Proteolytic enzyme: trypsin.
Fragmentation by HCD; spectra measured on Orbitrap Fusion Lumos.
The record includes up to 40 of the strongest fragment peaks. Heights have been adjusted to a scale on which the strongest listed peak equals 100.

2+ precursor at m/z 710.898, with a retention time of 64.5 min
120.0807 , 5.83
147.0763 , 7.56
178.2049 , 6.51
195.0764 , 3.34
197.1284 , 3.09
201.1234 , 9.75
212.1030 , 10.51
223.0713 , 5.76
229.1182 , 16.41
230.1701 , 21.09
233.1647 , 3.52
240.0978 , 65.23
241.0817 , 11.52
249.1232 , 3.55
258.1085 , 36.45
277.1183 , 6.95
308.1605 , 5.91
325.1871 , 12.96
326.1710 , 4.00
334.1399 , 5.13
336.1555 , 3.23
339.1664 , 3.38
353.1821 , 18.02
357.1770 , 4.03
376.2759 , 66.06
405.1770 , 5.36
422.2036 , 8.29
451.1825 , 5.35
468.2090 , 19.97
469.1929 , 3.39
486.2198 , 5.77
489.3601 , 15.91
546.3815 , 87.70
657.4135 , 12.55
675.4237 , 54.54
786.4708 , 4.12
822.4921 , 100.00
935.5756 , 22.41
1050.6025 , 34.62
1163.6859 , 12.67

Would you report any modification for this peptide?
Yes, modified as follows: a TMT 6/10/11-plex tag on K10.

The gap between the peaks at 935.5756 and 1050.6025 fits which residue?
Gap 115.0269: aspartate (D), residue mass 115.0269.

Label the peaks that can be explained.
{"376.2759": "y1 +K[TMT6plex]", "489.3601": "y2 +I", "546.3815": "y3 +G", "675.4237": "y4 +E", "822.4921": "y5 +F", "935.5756": "y6 +I", "1050.6025": "y7 +D", "1163.6859": "y8 +I", "258.1085": "b2 +EQ", "486.2198": "b4 +ID", "657.4135": "y4-H2O", "240.0978": "b2-H2O", "241.0817": "b2-NH3", "353.1821": "b3-H2O", "468.2090": "b4-H2O", "469.1929": "b4-NH3", "201.1234": "int. ID-CO", "229.1182": "int. ID", "249.1232": "int. FE-CO", "277.1183": "int. FE", "334.1399": "int. FEG", "357.1770": "int. QID", "120.0807": "imm. F", "230.1701": "intact tag"}

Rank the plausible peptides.
1. EQIDIFEGIK[TMT6plex] - 99%

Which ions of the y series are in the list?
y1, y2, y3, y4, y5, y6, y7 and y8.